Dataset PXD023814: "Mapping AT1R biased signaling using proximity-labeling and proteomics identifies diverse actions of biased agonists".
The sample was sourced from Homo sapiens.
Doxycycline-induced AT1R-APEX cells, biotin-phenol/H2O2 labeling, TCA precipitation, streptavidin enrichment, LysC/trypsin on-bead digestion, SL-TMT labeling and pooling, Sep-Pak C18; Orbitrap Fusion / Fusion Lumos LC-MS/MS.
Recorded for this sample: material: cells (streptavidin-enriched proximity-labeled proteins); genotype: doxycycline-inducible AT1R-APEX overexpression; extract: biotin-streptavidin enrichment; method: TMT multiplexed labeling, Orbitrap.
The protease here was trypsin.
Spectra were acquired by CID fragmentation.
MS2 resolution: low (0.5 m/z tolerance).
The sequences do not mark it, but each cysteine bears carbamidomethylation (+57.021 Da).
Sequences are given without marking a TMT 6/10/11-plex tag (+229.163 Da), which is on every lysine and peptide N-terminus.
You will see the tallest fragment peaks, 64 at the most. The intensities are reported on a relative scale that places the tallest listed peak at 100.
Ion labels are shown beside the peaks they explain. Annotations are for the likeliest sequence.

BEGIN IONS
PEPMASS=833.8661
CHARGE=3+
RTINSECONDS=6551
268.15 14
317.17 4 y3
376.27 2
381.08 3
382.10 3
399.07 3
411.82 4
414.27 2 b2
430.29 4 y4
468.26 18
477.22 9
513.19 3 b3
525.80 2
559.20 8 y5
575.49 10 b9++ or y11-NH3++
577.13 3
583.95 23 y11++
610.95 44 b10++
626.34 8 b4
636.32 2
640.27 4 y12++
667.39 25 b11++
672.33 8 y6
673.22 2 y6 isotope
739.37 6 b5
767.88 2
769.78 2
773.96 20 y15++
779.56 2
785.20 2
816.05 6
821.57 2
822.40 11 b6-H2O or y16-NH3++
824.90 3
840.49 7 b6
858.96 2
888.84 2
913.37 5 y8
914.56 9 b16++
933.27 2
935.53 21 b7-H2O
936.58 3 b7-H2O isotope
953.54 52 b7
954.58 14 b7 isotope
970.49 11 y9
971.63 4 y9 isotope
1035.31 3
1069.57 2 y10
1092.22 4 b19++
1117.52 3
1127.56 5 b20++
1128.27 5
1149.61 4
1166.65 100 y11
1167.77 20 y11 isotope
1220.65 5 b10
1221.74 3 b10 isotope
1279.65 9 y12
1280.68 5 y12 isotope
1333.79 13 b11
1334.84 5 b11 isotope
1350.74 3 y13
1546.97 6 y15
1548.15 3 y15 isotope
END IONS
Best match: LAVLLTLPVALPVGQLLELAAR (near certain)
Modifications: only the fixed ones | Share of listed intensity explained: 82% | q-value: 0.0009 | Source protein: Metal transporter CNNM3 (CNNM3, Q8NE01) | Neutral mass: 2498.576 Da